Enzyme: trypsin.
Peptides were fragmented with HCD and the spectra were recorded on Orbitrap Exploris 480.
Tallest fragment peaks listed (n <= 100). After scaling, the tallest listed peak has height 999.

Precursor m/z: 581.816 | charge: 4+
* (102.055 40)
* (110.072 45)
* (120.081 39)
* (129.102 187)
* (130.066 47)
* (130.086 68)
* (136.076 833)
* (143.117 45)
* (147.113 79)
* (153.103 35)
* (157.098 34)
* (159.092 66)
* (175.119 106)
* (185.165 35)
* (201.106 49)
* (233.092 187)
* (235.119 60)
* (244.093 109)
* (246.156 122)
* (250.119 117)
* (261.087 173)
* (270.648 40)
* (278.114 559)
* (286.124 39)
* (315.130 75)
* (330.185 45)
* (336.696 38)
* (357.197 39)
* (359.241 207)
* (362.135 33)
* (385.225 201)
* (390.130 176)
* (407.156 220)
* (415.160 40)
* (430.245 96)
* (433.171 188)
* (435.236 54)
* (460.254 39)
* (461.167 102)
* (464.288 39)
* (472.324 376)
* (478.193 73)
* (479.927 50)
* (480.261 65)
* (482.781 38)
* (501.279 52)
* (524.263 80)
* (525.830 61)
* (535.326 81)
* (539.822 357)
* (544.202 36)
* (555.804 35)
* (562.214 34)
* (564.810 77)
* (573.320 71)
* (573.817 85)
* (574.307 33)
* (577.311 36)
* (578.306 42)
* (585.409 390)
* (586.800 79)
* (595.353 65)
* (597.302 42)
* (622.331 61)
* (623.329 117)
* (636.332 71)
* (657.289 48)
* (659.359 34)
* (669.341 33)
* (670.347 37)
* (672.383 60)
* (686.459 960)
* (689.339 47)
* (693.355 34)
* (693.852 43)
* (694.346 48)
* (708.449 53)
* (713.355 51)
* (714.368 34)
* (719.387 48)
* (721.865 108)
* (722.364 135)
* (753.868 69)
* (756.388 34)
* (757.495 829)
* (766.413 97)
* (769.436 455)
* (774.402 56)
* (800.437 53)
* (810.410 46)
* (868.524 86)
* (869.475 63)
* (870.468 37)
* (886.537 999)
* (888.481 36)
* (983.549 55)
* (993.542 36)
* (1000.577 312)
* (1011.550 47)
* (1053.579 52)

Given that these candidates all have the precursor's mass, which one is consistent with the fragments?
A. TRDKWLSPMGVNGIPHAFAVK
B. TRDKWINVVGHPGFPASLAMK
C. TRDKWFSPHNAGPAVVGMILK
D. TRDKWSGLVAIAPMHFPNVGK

TRDKWLSPMGVNGIPHAFAVK (A).

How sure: very high
Ion assignments: 110.072: imm. H | 120.081: imm. F | 129.102: y1-H2O | 130.086: y1-NH3 | 147.113: y1 | 159.092: imm. W | 336.696: y6^2 | 385.225: y7^2 | 435.236: b7-H2O^2 | 464.288: y4 | 479.927: y14^3 | 480.261: y14^3 13C | 501.279: b4 | 535.326: y5 | 577.311: precursor-H2O^4 | 586.800: b10^2 | 636.332: b11^2 | 669.341: b5-H2O | 672.383: y6 | 693.355: b12^2 | 693.852: b12^2 13C | 713.355: b13-NH3^2 | 719.387: y14^2 | 721.865: b13^2 | 722.364: b13^2 13C | 769.436: y7 | 800.437: b6 | 1053.579: y10
Likely co-fragmented peptide: YNEATLLLAR [z=2] - 175.119: y1 | 246.156: y2 | 278.114: b2 | 359.241: y3 | 407.156: b3 | 472.324: y4 | 478.193: b4 | 585.409: y5 | 686.459: y6 | 757.495: y7 | 886.537: y8 | 1000.577: y9